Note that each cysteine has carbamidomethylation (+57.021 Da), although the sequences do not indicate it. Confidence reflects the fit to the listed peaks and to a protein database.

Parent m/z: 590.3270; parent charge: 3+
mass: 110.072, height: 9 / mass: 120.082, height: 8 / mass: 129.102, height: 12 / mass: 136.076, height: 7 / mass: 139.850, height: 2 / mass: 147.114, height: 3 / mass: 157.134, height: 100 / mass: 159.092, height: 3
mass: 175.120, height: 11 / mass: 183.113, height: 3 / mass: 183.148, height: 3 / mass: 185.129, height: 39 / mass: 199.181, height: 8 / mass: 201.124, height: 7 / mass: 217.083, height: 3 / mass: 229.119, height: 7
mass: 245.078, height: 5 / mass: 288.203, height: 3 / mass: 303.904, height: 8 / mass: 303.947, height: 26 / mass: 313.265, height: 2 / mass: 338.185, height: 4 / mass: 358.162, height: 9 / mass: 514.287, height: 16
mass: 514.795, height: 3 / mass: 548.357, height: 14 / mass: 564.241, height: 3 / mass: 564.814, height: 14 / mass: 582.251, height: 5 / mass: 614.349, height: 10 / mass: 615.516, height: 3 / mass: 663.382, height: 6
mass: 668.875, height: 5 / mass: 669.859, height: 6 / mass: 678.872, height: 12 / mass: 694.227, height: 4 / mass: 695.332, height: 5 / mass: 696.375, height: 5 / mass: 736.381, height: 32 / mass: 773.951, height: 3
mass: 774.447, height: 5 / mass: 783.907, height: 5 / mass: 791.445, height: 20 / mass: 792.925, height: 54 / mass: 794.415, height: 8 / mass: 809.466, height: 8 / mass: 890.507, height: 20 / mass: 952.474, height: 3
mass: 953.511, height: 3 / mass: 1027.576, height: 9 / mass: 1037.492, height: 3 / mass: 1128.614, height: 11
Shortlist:
  AILDEVTHVQDLFLR (firm)
Modifications: none; Monoisotopic mass: 1767.9519 Da; Share of listed intensity explained: 76%; Cleavages seen: 12 of 14; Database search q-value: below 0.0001; Observed mass: 1767.959 Da
Explained peaks:
imm(H): 110.072
imm(F): 120.082
a2: 157.134
y1: 175.120
int VT-H2O: 183.113
b2: 185.129
int VT: 201.124
int DE-CO: 217.083
int LD: 229.119
int DE: 245.078
y2: 288.203
int VTH: 338.185
int LDE: 358.162
y8(2+): 514.287
y4: 548.357
y9(2+): 564.814
y10(2+): 614.349
y5: 663.382
y11-H2O(2+): 669.859
y11(2+): 678.872
y12(2+): 736.381
y13-H2O(2+): 783.907
y6: 791.445
y13(2+): 792.925
y7: 890.507
y8: 1027.576
y9: 1128.614

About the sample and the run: Source species: Mus musculus. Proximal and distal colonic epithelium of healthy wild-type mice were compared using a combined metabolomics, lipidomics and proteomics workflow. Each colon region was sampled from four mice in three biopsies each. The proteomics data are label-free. MTBE/MeOH/NH4Cl extraction; protein pellet lysed in urea, reduced, alkylated, trypsin digested, C18 desalted; nanoLC Q Exactive HF-X, DDA, positive mode. The sample: genotype: wild type; health: healthy. Protease used: trypsin. Spectra were acquired by HCD fragmentation; the instrument was Q Exactive HF-X.